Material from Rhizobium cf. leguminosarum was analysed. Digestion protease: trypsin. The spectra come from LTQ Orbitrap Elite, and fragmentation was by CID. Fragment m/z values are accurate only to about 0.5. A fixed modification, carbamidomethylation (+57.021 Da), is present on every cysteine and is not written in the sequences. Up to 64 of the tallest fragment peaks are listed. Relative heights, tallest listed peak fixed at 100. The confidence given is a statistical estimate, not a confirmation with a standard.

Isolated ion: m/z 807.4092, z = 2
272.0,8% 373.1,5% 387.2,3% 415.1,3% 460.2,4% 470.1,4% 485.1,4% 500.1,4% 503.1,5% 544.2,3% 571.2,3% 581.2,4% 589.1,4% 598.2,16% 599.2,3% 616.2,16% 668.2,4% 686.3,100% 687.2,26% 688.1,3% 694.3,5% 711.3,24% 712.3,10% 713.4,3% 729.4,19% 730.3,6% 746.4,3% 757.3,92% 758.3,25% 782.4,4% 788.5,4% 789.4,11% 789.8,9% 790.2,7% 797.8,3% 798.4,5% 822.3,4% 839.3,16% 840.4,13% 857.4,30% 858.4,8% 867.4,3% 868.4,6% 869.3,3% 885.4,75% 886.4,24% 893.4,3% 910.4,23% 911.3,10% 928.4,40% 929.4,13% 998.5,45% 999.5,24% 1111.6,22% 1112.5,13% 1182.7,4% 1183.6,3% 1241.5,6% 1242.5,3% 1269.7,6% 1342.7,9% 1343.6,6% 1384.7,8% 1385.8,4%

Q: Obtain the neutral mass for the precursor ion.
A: The neutral mass is 1612.804 Da, from (m/z − 1.00728) × 2.

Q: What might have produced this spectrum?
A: TQDSALLQAPESTPR, probability 99%

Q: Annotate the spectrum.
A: 373.1 y3, 415.1 b4-NH3, 460.2 y4, 485.1 b5-H2O, 503.1 b5, 571.2 y5-H2O, 589.1 y5, 598.2 b6-H2O, 616.2 b6, 686.3 y6, 687.2 y6 iso1, 711.3 b7-H2O, 712.3 b7-H2O iso1, 729.4 b7, 730.3 b7 iso1, 757.3 y7, 758.3 y7 iso1, 798.4 parent-H2O++, 839.3 b8-H2O, 857.4 b8, 858.4 b8 iso1, 867.4 y8-H2O, 868.4 y8-NH3, 869.3 y8-NH3 iso1, 885.4 y8, 886.4 y8 iso1, 910.4 b9-H2O, 911.3 b9-H2O iso1, 928.4 b9, 929.4 b9 iso1, 998.5 y9, 999.5 y9 iso1, 1111.6 y10, 1112.5 y10 iso1, 1182.7 y11, 1183.6 y11 iso1, 1241.5 b12, 1242.5 b12 iso1, 1269.7 y12, 1342.7 b13, 1343.6 b13 iso1, 1384.7 y13, 1385.8 y13 iso1

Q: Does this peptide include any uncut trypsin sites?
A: No missed cleavages.

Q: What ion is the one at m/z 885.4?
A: The peak at m/z 885.4 is y8: the last 8 residues (QAPESTPR), charge 1+.

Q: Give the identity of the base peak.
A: Peak at m/z 686.3, assigned y6: the last 6 residues (PESTPR), charge 1+.